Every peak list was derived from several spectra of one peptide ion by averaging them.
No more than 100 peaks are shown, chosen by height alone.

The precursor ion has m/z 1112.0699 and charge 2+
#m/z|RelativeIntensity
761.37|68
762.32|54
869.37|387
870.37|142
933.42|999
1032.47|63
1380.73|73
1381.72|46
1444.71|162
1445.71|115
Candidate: TAQGPPAGVPTTLVPPQDTTM[Oxidation]K
P(correct): 60%
Fragment ions:
y8: 933.42
y9 +V: 1032.47
y13: 1444.71
b9-H2O: 761.37
y13 M+1: 1445.71

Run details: The material is from Zea mays. MS/MS fragmentation: HCD. Expect fragment mass errors of up to 0.5 m/z.